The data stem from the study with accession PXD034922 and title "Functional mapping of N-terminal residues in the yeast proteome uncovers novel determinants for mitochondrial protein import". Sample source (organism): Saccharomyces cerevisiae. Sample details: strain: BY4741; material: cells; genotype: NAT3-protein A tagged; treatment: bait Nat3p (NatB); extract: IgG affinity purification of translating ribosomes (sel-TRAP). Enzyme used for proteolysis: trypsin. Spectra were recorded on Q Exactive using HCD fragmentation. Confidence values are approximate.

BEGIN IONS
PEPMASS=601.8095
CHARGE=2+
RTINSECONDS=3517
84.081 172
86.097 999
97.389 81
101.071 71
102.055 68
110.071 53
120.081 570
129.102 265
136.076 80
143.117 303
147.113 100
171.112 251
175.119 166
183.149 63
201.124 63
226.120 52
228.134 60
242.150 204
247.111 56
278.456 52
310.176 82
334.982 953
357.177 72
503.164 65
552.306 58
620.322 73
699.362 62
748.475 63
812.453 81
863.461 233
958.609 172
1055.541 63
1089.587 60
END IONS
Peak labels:
imm K-NH3: 84.08
imm L/I: 86.10
imm Q: 101.07
imm E: 102.06
imm F: 120.08
y1-H2O: 129.10
imm Y: 136.08
y1: 147.11
y2: 310.18
internal DQL: 357.18
y4: 552.31
y5: 699.36
y6: 812.45
y8: 1055.54
Best hit: FDQLFLEYK
Confidence: confident, 99%
Close rivals: -
Formula: C59H83N11O16
Precursor mass error: +2.1 ppm
Share of listed intensity explained: 48%
Backbone bonds with an ion: 6 of 8
Observed mass: 1201.604 Da
Residues whose order the peaks leave open: D2-Q3, L6-E7